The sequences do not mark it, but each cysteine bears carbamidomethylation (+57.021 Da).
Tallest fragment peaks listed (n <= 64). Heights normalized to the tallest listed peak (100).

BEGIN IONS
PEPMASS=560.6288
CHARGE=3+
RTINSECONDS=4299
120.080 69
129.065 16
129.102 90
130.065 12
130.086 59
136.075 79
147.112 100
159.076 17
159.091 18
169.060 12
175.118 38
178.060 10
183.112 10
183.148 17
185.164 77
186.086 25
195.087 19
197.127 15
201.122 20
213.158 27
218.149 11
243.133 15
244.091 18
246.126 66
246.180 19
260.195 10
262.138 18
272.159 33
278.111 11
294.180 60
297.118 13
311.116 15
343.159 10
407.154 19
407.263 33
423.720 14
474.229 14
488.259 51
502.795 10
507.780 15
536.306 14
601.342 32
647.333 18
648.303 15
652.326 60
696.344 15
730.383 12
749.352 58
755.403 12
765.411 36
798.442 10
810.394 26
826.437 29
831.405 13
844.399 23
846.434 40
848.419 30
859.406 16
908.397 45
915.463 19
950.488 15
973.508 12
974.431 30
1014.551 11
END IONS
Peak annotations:
ion	m/z
y1 +K	147.112
y2 +V	246.180
y5 +YNE	652.326
y6 +L	765.411
y8 +GQ	950.488
b2 +GH	195.087
b5 +PPV	488.259
b6 +I	601.342
b7 +E	730.383
b9 +GQ	915.463
y1-H2O	129.102
y1-NH3	130.086
internal PPV	294.180
internal NEV	343.159
internal YNE	407.154
internal PPVI	407.263
internal PPVIE	536.306
imm Y	136.075
ID: GHPPVIEGQLYNEVK [firm]
Modifications: none | Molecular formula: C76H118N20O23 | Calculated monoisotopic mass: 1678.8679 Da | Error: -2.0 ppm | Matched intensity: 41% | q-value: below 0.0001 | Stretches of unproven order: G1-H2, P3-V5, G8-Q9, Y11-E13

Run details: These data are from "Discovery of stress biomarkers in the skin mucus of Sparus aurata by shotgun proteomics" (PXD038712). The origin of the sample is Sparus aurata. Proteolytic enzyme: trypsin. Instrument: Q Exactive.